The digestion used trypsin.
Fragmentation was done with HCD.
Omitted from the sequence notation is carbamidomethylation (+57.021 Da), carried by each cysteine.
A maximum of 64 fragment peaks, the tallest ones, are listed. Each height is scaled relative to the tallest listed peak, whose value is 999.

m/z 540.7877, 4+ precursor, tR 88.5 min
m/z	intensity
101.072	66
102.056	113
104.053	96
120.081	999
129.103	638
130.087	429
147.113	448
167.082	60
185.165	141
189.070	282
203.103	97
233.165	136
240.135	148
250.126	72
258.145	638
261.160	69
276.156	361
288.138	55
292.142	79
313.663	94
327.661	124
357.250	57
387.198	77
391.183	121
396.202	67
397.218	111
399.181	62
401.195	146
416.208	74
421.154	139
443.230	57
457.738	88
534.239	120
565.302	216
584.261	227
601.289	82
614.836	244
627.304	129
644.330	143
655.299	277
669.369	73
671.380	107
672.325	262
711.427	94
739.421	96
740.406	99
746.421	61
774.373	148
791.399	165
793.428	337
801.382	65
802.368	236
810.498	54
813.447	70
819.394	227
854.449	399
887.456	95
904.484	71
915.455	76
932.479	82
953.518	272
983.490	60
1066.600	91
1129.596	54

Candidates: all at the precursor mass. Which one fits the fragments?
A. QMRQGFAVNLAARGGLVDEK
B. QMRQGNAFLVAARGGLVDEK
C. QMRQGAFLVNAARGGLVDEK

Candidate C, QMRQGAFLVNAARGGLVDEK.

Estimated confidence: 99%
Peaks accounted for: 120.081: Imm-F, 129.103: y1-H2O, 258.145: y2-H2O, 147.113: y1, 130.087: y1-NH3, 276.156: y2, 655.299: b6-NH3, 672.325: b6, 614.836: y12²⁺, 802.368: b7-NH3, 584.261: b5-NH3, 819.394: b7, 565.302: y11²⁺, 791.399: a7, 401.195: b7-H2O²⁺, 644.330: b12²⁺, 233.165: int. FL-CO, 327.661: b6-H2O²⁺, 391.183: y3, 102.056: Imm-E, 671.380: y13²⁺, 104.053: Imm-M, 457.738: b8-H2O²⁺, 601.289: b5, 932.479: b8, 292.142: b5-H2O²⁺, 915.455: b8-NH3, 416.208: b3, 904.484: a8, 261.160: int. FL, 101.072: a1, 801.382: b7-H2O, 399.181: b3-NH3, 1129.596: y11